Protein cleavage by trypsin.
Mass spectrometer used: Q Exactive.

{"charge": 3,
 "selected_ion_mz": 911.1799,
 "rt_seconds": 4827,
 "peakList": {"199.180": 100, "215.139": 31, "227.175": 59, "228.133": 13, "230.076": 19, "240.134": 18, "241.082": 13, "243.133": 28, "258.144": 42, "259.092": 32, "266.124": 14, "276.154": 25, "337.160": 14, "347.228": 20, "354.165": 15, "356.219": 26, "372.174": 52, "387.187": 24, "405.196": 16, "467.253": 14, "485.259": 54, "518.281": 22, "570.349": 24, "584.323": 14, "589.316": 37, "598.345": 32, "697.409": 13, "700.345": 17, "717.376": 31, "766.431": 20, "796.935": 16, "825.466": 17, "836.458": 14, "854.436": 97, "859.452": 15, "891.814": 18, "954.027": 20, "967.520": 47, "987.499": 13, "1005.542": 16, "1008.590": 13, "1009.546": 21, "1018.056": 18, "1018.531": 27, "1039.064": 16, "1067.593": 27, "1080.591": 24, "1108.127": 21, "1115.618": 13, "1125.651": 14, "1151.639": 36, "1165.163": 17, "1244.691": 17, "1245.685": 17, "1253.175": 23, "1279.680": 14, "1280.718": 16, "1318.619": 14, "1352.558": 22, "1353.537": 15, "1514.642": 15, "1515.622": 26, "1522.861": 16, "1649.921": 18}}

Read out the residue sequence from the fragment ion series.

The precursor m/z of 911.1799 at charge 3+ translates to a neutral mass of 2730.518 Da.

From the C-terminus, the y series, with water plus one proton (19.018) as its origin:
y2 276.154: +257.136 = perhaps A + W, or E + K, or R + T (order unknown)
y3 405.196: +129.042 = E
y4 518.281: +113.085 = L/I
y5 589.316: +71.035 = A
y6 717.376: +128.060 = Q
y7 854.436: +137.060 = H
y8 967.520: +113.084 = L/I
y9 1080.591: +113.071 = L/I
y10 1151.639: +71.048 = A
y11 1279.680: +128.041 = Q
y ion 1649.921: +370.241 = a gap (residues unknown)
Whole peptide (MH+) minus the last y ion: 1081.60 = a gap (residues unknown)

b ions: N-terminus first, starting mass one proton (1.007):
b2 227.175: +226.168 = maybe L/I + L/I
b3 356.219: +129.044 = E
b4 485.259: +129.040 = E
b5 598.345: +113.086 = L/I
b6 697.409: +99.064 = V
b7 825.466: +128.057 = Q

b 825.466 plus y 1649.921 differs from the neutral mass plus two protons by 257.15 = perhaps E + K, or R + T (order unknown)

Sequence with mass gaps: {226.168}EELVQ{257.15}{370.241}QALLHQALE{257.136}. Read L as L or I.

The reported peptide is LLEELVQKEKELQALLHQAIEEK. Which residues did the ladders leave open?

LL accounts for the 226.168 gap (calc. 226.168).
KE accounts for the 257.15 gap (calc. 257.138).
KEL accounts for the 370.241 gap (calc. 370.222).
EK accounts for the 257.136 gap (calc. 257.138).
Total: 2730.517 Da calculated, 2730.518 Da from the precursor.

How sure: almost certain, 99%
Peak assignments: 199.180 a2, 215.139 internal-LE-CO, 227.175 b2, 228.133 internal-VQ, 241.082 internal-EE-H2O, 243.133 internal-LE, 258.144 y2-H2O, 259.092 internal-EE, 266.124 internal-HQ, 276.154 y2, 337.160 internal-HQA, 354.165 internal-LEE-H2O, 356.219 b3, 372.174 internal-LEE, 387.187 y3-H2O, 405.196 y3, 467.253 b4-H2O, 485.259 b4, 518.281 y4, 570.349 a5, 589.316 y5, 598.345 b5, 697.409 b6, 700.345 y6-NH3, 717.376 y6, 825.466 b7, 854.436 y7, 954.027 y16(2+), 967.520 y8, 1009.546 y17-NH3(2+), 1018.056 y17(2+), 1067.593 y18(2+), 1080.591 y9, 1115.618 y19-NH3(2+), 1151.639 y10, 1253.175 y21(2+), 1279.680 y11, 1649.921 y14